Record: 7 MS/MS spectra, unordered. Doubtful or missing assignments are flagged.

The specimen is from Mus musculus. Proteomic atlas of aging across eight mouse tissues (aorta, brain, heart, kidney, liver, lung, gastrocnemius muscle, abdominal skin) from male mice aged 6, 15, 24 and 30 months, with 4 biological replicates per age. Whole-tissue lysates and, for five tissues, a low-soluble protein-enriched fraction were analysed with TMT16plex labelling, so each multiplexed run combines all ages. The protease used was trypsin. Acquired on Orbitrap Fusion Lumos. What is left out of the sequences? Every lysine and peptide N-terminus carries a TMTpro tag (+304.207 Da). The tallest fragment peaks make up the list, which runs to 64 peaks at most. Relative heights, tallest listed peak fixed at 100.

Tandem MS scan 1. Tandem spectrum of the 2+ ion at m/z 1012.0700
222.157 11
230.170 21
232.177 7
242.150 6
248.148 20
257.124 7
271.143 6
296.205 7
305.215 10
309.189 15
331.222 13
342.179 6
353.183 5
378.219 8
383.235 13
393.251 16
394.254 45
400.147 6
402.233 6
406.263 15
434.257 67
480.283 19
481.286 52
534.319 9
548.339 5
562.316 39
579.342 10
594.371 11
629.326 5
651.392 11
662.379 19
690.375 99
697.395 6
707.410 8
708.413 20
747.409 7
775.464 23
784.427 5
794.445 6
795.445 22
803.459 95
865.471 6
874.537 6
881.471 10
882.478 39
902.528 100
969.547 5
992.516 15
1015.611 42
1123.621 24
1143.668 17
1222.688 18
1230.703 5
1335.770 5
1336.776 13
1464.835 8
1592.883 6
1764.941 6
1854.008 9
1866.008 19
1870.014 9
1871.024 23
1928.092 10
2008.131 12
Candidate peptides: unidentified
Measured neutral mass: 2022.125 Da

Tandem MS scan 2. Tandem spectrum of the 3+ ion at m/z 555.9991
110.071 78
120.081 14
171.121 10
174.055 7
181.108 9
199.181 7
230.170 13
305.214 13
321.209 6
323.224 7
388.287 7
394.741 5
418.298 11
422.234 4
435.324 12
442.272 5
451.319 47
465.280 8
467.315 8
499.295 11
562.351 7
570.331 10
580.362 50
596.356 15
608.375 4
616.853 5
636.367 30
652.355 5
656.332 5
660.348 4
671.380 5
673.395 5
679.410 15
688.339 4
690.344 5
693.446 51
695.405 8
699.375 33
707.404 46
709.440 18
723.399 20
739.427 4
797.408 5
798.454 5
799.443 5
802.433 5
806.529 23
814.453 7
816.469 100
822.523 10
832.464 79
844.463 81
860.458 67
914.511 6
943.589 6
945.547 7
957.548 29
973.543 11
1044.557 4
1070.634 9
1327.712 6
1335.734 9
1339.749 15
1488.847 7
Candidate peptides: unknown
Measured neutral mass: 1664.975 Da

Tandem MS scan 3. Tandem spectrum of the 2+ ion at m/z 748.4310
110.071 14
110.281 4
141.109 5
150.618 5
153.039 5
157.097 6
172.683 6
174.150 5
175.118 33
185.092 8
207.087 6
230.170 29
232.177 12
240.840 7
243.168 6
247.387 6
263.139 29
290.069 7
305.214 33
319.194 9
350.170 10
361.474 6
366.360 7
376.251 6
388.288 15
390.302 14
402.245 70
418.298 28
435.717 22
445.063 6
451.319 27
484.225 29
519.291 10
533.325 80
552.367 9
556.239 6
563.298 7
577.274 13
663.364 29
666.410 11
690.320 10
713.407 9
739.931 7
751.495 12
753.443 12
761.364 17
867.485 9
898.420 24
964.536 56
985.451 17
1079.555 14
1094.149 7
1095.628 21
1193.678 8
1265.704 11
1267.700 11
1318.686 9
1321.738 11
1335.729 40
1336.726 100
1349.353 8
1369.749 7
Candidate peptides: no confident match
Measured neutral mass: 1494.847 Da

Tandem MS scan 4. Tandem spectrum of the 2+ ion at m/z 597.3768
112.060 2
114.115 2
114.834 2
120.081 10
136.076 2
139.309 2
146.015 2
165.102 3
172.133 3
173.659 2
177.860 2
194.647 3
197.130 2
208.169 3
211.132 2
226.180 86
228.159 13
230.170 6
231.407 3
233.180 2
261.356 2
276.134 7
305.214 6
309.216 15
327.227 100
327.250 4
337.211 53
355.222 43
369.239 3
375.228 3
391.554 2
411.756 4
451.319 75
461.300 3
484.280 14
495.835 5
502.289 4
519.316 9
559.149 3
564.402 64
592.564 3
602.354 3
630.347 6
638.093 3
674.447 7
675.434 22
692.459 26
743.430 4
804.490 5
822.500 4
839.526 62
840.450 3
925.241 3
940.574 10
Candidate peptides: no peptide assigned
Measured neutral mass: 1192.739 Da

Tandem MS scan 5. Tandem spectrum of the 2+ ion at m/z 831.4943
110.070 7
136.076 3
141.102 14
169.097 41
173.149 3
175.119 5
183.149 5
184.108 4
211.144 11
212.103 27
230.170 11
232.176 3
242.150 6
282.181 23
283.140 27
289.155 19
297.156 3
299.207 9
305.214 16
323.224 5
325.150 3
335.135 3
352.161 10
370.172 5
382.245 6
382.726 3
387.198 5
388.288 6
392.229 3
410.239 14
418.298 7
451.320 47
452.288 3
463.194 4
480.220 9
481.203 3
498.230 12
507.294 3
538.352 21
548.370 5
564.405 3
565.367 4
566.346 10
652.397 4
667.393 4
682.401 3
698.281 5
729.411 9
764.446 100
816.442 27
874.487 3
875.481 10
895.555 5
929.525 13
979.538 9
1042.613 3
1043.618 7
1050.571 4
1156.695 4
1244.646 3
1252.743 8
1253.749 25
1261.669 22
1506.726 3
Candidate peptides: unidentified
Measured neutral mass: 1660.974 Da

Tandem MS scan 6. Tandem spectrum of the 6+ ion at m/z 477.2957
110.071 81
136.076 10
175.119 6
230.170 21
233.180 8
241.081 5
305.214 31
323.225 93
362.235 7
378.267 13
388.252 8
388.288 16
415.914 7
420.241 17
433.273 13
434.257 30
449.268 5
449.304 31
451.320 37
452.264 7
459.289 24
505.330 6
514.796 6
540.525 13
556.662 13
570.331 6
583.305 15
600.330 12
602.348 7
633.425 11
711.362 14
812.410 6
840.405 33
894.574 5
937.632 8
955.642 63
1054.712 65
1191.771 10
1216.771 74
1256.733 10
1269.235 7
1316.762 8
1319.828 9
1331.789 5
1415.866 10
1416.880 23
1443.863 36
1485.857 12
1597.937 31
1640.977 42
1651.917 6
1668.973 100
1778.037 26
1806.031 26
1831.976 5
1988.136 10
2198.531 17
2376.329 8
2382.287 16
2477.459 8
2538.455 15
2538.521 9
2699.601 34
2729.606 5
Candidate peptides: unassigned
Measured neutral mass: 2857.731 Da

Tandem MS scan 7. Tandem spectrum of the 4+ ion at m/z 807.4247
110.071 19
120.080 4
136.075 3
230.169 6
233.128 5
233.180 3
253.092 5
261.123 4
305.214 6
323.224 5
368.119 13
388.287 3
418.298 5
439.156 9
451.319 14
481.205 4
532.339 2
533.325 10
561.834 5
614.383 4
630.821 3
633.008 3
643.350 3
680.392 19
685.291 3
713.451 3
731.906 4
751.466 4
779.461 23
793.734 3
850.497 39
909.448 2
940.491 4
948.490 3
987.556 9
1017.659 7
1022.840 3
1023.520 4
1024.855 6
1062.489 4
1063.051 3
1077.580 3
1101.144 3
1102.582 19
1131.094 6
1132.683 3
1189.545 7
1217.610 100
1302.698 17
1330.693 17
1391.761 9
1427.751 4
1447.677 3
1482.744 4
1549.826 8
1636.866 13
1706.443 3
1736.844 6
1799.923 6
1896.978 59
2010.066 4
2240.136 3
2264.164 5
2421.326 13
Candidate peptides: no reliable match
Measured neutral mass: 3225.670 Da